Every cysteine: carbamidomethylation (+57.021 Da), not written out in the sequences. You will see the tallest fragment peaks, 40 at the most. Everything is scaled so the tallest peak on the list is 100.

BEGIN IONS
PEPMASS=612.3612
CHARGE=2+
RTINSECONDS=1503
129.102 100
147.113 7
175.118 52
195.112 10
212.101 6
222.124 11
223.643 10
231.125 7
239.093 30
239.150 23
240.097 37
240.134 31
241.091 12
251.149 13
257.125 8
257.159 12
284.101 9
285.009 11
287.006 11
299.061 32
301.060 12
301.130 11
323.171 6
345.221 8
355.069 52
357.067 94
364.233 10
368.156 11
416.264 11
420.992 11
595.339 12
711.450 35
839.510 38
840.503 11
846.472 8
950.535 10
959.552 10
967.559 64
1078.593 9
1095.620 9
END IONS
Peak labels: 175.118 y1 +R; 345.221 y3 +GI; 416.264 y4 +A; 711.450 y7 +VPV; 839.510 y8 +Q; 967.559 y9 +Q; 1095.620 y10 +Q; 257.159 b2 +KQ; 950.535 y9-NH3; 1078.593 y10-NH3; 239.150 b2-H2O; 240.134 b2-NH3
Proposed sequence: KQQQVPVAGIR, 0.99
PTMs: none
Formula: C53H94N18O15
Precursor error: -5.5 ppm
Explained intensity: 35%
Organism: Mus musculus
Order not shown by the fragments: V5-V7, G9-I10

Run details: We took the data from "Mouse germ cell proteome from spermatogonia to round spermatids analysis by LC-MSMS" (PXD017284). This one is from Mus musculus. The sample: material: male germ cells; fraction: fraction 5. Proteins were subjected to digestion with trypsin. Measured on Q Exactive HF (HCD).